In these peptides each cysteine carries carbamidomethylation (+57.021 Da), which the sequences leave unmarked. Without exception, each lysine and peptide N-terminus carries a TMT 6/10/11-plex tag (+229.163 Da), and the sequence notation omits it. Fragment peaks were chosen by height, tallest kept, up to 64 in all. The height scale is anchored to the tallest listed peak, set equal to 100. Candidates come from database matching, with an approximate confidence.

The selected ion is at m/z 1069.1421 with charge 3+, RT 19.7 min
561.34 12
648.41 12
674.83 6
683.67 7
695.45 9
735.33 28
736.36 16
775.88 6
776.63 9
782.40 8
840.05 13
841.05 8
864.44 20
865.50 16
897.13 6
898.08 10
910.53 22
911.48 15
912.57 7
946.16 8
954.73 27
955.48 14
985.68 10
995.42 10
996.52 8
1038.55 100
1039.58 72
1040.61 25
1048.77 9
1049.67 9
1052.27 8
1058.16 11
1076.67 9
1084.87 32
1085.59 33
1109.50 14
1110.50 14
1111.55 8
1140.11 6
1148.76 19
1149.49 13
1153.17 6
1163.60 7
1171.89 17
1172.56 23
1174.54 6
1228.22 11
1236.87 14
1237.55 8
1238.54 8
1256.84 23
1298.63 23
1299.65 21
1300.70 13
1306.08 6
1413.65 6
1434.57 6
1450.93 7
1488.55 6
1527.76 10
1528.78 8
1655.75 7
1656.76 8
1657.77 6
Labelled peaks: [(561.34, "y6"), (648.41, "y7"), (735.33, "y8"), (864.44, "y9"), (995.42, "y10"), (1109.50, "y11"), (1237.55, "y12"), (683.67, "y13 2+"), (775.88, "y15 2+"), (840.05, "y16 2+"), (897.13, "y17 2+"), (954.73, "y18 2+"), (1084.87, "y20 2+"), (1148.76, "y21 2+"), (695.45, "b4"), (782.40, "b5"), (910.53, "b6"), (1038.55, "b7"), (1298.63, "b9"), (1413.65, "b10"), (1527.76, "b11"), (1655.75, "b12"), (1171.89, "b18 2+"), (736.36, "y8 13C"), (911.48, "b6 13C"), (996.52, "y10 13C"), (1039.58, "b7 13C"), (1299.65, "b9 13C"), (1528.78, "b11 13C"), (1656.76, "b12 13C")]
Candidate: QSSYSQQPYN(+0.98)NQGQQQNMESSGSQGGR
Estimated confidence: weak, 55%
Other possibilities: QSSYSQQPYNN(+0.98)QGQQQNMESSGSQGGR (very weak, 15%); QSSYSQ(+0.98)QPYNNQGQQQNMESSGSQGGR (very weak, 10%); QSSYSQQ(+0.98)PYNNQGQQQNMESSGSQGGR (very weak, 10%)
From protein: TATA-binding protein-associated factor 2N (TAF15, Q92804)

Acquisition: The sample was sourced from Homo sapiens. Conditions of this sample: run type: fraction series; strain: Jurkat; material: cells; health: T-cell acute lymphoblastic leukemia cell line; time: 4 hours; tmt channels: vehicle (DMSO) x3, ALV1 1 µM, ALV2 1 µM; fraction: 24. Proteolysis was carried out with trypsin. Which instrument and fragmentation? Orbitrap Fusion Lumos and CID. Low-resolution MS/MS; allow 0.5 m/z on fragment masses.